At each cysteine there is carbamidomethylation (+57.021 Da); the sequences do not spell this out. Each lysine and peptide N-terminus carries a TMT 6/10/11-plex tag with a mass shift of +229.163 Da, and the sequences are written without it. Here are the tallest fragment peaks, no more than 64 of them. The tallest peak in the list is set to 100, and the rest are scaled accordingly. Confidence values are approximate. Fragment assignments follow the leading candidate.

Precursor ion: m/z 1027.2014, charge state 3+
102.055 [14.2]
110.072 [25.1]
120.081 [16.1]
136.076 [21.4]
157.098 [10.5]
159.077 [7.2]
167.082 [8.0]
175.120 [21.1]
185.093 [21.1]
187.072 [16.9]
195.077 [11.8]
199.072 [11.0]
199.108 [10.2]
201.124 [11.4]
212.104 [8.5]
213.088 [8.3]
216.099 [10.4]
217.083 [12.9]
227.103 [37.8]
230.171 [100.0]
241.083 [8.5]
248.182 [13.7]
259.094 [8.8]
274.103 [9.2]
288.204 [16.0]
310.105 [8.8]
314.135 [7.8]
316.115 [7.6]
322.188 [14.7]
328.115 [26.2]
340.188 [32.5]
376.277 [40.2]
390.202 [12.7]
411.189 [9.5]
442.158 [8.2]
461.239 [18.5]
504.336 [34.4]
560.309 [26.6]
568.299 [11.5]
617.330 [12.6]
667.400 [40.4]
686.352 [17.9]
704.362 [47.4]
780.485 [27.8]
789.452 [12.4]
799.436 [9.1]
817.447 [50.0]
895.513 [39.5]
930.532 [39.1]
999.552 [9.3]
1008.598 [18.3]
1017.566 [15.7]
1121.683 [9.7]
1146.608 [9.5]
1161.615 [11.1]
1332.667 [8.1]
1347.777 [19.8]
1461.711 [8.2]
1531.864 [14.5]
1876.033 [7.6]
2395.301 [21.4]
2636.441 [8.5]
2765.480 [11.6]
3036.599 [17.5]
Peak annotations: 376.28: y1; 504.34: y2; 667.40: y3; 780.49: y4; 895.51: y5; 1008.60: y6; 1121.68: y7; 1347.78: y9; 1531.86: y11; 390.20: b1; 461.24: b2; 560.31: b3; 617.33: b4; 704.36: b5; 817.45: b6; 930.53: b7; 1017.57: b8; 1146.61: b9; 1332.67: b11; 1461.71: b12; 686.35: b5-H2O; 799.44: b6-H2O; 999.55: b8-H2O; 789.45: a6; 157.10: int VG; 159.08: int EG-CO; 167.08: int SP-H2O; 185.09: int SP; 187.07: int EG; 199.07: int SE-H2O; 199.11: int PE-CO; 201.12: int SI; 217.08: int SE; 227.10: int PE; 241.08: int EE-H2O; 259.09: int EE; 274.10: int SEG; 314.14: int ESP; 316.12: int EGE; 340.19: int PEL; 411.19: int PSPE; 568.30: int PELID; 102.06: imm. E; 136.08: imm. Y; 230.17: whole tag
Match: CAVGSILSEGEESPSPELIDLYQK 99%
PTMs: only the fixed ones
Theoretical neutral mass: 3078.5837 Da
Precursor mass error: -0.4 ppm
Share of listed intensity explained: 78%
Backbone bonds with an ion: 20 of 23
Organism: Homo sapiens
Observed mass: 3078.582 Da
Order taken from the database: G10-E11, P14-S15, P16-E17

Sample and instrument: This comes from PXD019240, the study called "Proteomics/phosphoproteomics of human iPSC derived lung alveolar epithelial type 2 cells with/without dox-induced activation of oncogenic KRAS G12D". Sample species: Homo sapiens. Sample details: strain: iPSC line with NKX2-1 GFP and SFTPC tdTomato reporters; material: iPSC-derived alveolar epithelial type 2 cells; genotype: doxycycline-inducible KRAS G12D in AAVS1; extract: whole proteome; tmt mix: doxycycline vs vehicle. The proteins were cleaved with trypsin. For these measurements the instrument was Q Exactive HF-X. Where isotope peaks gave a fragment's charge, it was converted to its singly charged m/z.